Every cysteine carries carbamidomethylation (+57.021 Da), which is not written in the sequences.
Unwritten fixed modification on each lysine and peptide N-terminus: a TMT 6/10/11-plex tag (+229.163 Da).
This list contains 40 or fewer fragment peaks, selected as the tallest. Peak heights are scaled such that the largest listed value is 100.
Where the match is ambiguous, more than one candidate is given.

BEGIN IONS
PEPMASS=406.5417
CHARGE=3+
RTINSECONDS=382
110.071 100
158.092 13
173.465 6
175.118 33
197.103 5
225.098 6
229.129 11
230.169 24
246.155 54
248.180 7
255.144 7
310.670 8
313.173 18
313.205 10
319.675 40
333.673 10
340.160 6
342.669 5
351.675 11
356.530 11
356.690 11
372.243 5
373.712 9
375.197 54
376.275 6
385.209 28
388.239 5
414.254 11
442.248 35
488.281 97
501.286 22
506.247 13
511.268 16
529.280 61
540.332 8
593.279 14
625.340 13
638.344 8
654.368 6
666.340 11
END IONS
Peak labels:
- y1, 175.118
- y2, 246.155
- y3, 375.197
- y4, 488.281
- y5, 625.340
- y5++, 313.173
- y6++, 356.690
- b2, 506.247
- b3, 593.279
- y1-NH3, 158.092
- y2-NH3, 229.129
- b2-CH4SO, 442.248
- b3-CH4SO, 529.280
- b4-CH4SO, 666.340
- precursor-CH4SO+++, 385.209
- internal-SH-CO, 197.103
- internal-SH, 225.098
- immonium H, 110.071
- intact tag, 230.169
Plausible peptides:
* M[+15.9949]ESHLEAR, very high
Formula: C47[13C]4H85N14[15N]O17S | Monoisotopic mass: 1216.6073 Da | Error: -3.3 ppm | Intensity explained: 73% | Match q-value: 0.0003 | Protein: Malate synthase (CTHT_0012510, G0S166) | Protein positions: 218-225 | Species: Chaetomium thermophilum | Measured neutral mass: 1216.603 Da | Stretches of unproven order: M1-E2

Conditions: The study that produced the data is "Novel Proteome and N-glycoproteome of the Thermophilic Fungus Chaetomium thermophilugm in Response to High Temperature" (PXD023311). organism=Thermochaetoides thermophila. Sample details: strain: CGMCC 3.17990; material: mycelium; medium: CCM medium; time: 3 days growth; temperature: 30, 50 and 55 °C mixed in one TMT set; fraction: 7. Protease for the digest: trypsin. The instrument was Q Exactive Plus, and the fragmentation method was HCD.